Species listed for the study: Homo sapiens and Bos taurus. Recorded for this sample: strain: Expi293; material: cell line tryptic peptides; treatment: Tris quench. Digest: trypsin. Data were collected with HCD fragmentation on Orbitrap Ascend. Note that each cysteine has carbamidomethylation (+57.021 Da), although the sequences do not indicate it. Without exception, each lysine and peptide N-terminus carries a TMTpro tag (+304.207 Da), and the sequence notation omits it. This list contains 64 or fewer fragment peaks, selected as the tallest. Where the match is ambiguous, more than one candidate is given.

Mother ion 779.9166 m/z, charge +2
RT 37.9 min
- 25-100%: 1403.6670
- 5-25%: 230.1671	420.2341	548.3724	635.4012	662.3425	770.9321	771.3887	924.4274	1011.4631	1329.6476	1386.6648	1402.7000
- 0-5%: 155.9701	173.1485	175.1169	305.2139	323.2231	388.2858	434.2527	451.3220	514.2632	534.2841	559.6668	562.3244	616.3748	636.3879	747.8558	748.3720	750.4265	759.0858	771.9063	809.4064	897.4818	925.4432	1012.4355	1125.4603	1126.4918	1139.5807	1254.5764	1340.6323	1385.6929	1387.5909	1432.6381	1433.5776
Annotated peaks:
451.3220  y1 +K
548.3724  y2 +P
635.4012  y3 +S
750.4265  y4 +D
897.4818  y5 +F
1139.5807  y7 +NQ
420.2341  b1 +D
534.2841  b2 +N
662.3425  b3 +Q
809.4064  b4 +F
924.4274  b5 +D
1011.4631  b6 +S
771.3887  parent-17^2
305.2139  whole tag
Call: DNQFDSPK
Match probability: 99%
PTMs: only the fixed ones
Formula: C56[13C]14H109N13[15N]4O22
Theoretical neutral mass: 1557.8284 Da
Explained intensity: 33%
Backbone bonds with an ion: 7 of 7
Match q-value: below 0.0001
Organism: Homo sapiens
Measured neutral mass: 1557.819 Da